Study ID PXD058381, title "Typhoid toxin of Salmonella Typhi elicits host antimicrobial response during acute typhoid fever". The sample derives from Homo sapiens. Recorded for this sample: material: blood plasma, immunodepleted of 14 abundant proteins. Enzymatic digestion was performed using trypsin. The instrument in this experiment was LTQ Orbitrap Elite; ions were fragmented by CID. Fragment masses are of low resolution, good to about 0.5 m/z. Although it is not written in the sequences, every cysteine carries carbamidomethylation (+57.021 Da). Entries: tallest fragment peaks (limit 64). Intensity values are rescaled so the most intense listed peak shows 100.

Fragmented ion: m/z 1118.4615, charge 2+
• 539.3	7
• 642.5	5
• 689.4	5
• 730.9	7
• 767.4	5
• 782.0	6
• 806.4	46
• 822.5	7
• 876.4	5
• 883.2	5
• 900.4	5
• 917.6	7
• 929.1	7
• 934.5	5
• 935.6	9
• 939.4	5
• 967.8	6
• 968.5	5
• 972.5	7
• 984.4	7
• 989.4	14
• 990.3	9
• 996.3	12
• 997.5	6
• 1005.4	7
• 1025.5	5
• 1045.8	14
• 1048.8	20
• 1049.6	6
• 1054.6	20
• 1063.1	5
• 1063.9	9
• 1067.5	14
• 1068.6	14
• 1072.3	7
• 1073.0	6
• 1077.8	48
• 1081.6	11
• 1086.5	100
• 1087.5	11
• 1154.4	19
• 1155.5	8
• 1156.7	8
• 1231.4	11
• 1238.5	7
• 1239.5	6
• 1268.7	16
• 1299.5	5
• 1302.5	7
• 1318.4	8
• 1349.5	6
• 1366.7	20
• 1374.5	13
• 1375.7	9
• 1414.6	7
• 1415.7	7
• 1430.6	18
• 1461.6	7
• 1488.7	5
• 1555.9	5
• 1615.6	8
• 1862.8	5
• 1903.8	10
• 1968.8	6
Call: MHSM(ox)NGFM(ox)YGNQPGLTMCK
Probability correct: 80%
Could also be: M(ox)HSMNGFM(ox)YGNQPGLTMCK - 15%
The fragments leave the site open.
From protein: Ceruloplasmin (CP, P00450)
Protein positions: 620-638
Protein's organism: Homo sapiens
Neutral mass: 2234.908 Da
Peak identities for the first candidate: {"y4": 539.3, "y13^2": 782.0, "y7": 806.4, "y8-NH3": 917.6, "y8": 934.5, "b8": 968.5, "y17^2": 984.4, "b18^2": 1045.8, "y9": 1048.8, "y9 M+1": 1049.6, "y11": 1268.7, "b11": 1302.5, "y12": 1415.7, "b12": 1430.6, "y16-H2O": 1862.8}